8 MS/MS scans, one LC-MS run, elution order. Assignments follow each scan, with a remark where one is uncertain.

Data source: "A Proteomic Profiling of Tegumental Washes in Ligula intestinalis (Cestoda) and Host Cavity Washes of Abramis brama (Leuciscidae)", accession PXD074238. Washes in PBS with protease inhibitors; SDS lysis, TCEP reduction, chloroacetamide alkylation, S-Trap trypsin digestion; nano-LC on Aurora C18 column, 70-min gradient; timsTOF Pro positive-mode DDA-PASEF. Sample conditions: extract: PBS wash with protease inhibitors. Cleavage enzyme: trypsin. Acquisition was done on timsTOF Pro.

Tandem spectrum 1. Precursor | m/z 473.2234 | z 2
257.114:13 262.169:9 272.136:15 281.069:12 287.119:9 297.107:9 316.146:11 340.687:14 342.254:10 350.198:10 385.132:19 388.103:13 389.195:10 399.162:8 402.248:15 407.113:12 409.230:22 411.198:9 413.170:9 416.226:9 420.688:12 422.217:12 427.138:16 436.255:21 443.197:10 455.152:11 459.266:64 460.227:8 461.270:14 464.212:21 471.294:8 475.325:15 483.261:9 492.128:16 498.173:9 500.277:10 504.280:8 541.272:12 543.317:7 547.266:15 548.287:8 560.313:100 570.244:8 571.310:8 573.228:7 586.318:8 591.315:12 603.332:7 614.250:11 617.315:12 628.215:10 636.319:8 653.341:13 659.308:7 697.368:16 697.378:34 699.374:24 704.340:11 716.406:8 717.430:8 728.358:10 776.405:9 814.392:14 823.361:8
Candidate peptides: {"SC(+57.02)HTGINR selected as M+1": 0.95}
Peaks accounted for: 272.136 -> y2-NH3, 385.132 -> b3, 402.248 -> y3, 420.688 -> y7-NH3²⁺, 459.266 -> y4, 464.212 -> precursor-NH3²⁺, 560.313 -> y5, 697.378 -> y6

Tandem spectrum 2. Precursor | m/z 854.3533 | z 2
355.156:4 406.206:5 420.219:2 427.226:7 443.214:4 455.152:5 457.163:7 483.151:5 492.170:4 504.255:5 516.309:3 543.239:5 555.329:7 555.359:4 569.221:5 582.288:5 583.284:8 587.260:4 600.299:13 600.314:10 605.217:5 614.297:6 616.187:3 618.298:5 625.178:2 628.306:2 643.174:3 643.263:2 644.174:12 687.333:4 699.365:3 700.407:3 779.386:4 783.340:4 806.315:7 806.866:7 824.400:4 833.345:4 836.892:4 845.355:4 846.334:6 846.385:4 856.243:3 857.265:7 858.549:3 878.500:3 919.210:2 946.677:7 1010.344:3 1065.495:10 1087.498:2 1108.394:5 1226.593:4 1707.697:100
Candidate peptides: {"(+27.99)-DSDHC(+57.02)PDPGVPPGSSR": 0.30, "DS(+27.99)DHC(+57.02)PDPGVPPGSSR": 0.05}
The doubt is over which residue is modified.
Peaks accounted for for the first candidate: 406.206 -> y4, 427.226 -> y9²⁺, 455.152 -> a4, 483.151 -> b4, 582.288 -> y6-H2O, 583.284 -> y6-NH3, 600.314 -> y6, 625.178 -> b5-H2O, 643.174 -> b5, 699.365 -> y7, 845.355 -> precursor-H2O²⁺, 1108.394 -> b10, 1707.697 -> precursor

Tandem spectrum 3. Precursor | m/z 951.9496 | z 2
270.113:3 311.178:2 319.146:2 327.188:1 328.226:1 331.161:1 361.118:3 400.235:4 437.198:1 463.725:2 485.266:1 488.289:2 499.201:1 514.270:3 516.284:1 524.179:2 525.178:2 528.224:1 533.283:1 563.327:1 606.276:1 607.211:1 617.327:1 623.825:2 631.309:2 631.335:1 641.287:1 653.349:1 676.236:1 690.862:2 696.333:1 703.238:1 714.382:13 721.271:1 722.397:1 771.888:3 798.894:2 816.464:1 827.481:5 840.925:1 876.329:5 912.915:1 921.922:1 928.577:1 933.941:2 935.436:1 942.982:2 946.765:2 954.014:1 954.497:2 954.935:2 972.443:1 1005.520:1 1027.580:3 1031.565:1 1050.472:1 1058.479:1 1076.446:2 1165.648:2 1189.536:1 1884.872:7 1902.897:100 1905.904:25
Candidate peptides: {"(+27.99)-TC(+57.02)AYTNHTVLPEALER": 0.35}
Peaks accounted for: 361.118 -> b3, 488.289 -> y4, 524.179 -> b4, 607.211 -> b5-H2O, 617.327 -> y5, 631.335 -> y11-NH3²⁺, 714.382 -> y6, 721.271 -> b6-H2O, 771.888 -> y13²⁺, 798.894 -> y14-NH3²⁺, 876.329 -> b7, 1027.580 -> y9, 1076.446 -> b9, 1189.536 -> b10, 1902.897 -> precursor

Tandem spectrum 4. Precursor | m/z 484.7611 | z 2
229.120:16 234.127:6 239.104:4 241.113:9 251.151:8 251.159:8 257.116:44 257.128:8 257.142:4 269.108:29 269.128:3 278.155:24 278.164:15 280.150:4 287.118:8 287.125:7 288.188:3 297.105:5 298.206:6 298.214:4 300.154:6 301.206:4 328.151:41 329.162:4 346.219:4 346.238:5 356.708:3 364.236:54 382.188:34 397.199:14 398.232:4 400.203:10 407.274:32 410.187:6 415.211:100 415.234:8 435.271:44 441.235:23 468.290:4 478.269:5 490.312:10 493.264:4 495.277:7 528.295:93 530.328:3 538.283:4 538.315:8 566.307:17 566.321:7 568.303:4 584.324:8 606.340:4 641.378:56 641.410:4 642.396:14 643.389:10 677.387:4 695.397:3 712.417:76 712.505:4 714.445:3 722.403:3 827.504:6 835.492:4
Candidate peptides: {"(+27.99)-DIALLHMK": 0.70}
Peaks accounted for: 229.120 -> a2, 239.104 -> b2-H2O, 241.113 -> internal HM-CO, 251.151 -> internal LH, 257.116 -> b2, 269.108 -> internal HM, 278.155 -> y2, 298.214 -> internal IAL, 300.154 -> a3, 328.151 -> b3, 356.708 -> y6²⁺, 364.236 -> internal LLH, 382.188 -> internal LHM, 397.199 -> y3-H2O, 415.211 -> y3, 435.271 -> internal ALLH, 441.235 -> b4, 495.277 -> internal LLHM, 528.295 -> y4, 641.378 -> y5, 695.397 -> y6-NH3, 712.417 -> y6

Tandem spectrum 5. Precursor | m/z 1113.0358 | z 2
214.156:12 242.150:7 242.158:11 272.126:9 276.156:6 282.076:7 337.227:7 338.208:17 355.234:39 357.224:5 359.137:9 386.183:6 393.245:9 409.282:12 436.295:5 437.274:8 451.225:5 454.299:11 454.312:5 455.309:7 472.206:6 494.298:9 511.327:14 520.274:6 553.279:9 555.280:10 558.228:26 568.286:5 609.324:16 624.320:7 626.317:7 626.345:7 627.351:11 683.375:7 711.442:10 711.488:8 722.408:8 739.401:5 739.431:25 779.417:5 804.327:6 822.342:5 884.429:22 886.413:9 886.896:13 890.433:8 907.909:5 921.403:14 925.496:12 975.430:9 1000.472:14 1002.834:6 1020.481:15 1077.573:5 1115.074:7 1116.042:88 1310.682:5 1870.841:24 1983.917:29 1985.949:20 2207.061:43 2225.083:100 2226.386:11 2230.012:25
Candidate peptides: no reliable match

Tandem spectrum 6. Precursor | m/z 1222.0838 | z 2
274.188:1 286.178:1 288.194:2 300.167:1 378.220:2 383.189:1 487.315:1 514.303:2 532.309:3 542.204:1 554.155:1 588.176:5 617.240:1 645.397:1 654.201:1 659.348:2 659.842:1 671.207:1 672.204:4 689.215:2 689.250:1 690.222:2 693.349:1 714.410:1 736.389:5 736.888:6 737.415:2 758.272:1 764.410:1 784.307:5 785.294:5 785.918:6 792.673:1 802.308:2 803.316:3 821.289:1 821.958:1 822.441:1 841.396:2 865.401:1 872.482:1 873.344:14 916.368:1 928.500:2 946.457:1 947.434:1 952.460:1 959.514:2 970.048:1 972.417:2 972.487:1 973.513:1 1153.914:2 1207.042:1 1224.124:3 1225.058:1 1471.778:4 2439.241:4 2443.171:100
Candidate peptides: {"C(+39.99)EEWTIAVPGPPHDLQVQEVR": 0.35}
Peaks accounted for: 274.188 -> y2, 286.178 -> internal TIA, 588.176 -> b4, 659.348 -> y11²⁺, 671.207 -> b5-H2O, 689.215 -> b5, 736.389 -> y13²⁺, 736.888 -> y13²⁺+i, 784.307 -> b6-H2O, 785.918 -> y14²⁺, 802.308 -> b6, 873.344 -> b7, 928.500 -> y17²⁺, 972.417 -> b8, 1471.778 -> y13, 2443.171 -> precursor

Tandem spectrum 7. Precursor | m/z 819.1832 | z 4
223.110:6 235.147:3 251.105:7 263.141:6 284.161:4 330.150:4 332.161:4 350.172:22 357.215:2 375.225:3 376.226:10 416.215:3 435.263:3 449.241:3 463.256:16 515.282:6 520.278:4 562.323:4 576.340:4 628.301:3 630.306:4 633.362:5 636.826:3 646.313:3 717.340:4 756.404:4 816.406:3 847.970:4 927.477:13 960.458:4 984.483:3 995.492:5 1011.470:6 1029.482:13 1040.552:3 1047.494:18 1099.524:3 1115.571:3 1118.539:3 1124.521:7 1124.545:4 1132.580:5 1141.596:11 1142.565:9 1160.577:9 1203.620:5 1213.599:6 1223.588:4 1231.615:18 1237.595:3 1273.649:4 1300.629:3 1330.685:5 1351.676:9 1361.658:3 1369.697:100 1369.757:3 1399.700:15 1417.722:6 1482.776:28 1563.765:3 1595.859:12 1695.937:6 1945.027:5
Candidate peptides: {"TTVNVDKDSSVAVSFVIVPMTLESQHIEVK selected as M+1": 0.55, "TTVNVDKDSSVAVSFVIVPMTLESQ(+0.98)HIEVK": 0.05}
Deamidation and a 13C precursor both add about 1 Da.
Peaks accounted for for the first candidate: 284.161 -> b3-H2O, 357.215 -> y3-H2O, 375.225 -> y3, 416.215 -> b4, 515.282 -> b5, 630.306 -> b6, 816.406 -> b16-H2O²⁺, 960.458 -> b9, 1029.482 -> b10-H2O, 1047.494 -> b10

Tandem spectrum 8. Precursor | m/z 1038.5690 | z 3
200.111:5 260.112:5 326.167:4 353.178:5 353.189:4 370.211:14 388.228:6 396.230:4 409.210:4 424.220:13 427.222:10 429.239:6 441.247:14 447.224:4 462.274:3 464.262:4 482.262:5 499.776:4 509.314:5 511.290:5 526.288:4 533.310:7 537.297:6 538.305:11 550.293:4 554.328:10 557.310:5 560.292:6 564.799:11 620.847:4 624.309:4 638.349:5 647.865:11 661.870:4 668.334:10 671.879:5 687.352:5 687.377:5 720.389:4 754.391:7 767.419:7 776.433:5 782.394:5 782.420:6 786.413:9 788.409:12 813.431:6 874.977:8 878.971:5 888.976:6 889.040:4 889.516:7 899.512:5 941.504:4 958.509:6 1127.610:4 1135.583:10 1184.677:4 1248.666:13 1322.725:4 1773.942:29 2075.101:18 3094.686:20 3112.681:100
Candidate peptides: {"QLQAIMQKGELVPLDTVLDMIKDAMIAK selected as M+1": 0.99}
Peaks accounted for: 353.178 -> b3-NH3, 370.211 -> b3, 424.220 -> b4-NH3, 427.222 -> internal PLDT, 441.247 -> b4, 462.274 -> y4, 499.776 -> b9²⁺, 526.288 -> internal PLDTV, 533.310 -> y5, 537.297 -> b5-NH3, 538.305 -> b5-NH3+i, 554.328 -> b5, 620.847 -> b11²⁺, 661.870 -> b12-NH3²⁺, 668.334 -> b6-NH3, 776.433 -> y7, 782.420 -> y14²⁺, 813.431 -> b7, 874.977 -> b16-NH3²⁺, 878.971 -> y16-NH3²⁺, 889.516 -> y8, 1135.583 -> y10, 1248.666 -> y11, 1322.725 -> b12-NH3, 1773.942 -> y16, 2075.101 -> b19-H2O, 3112.681 -> precursor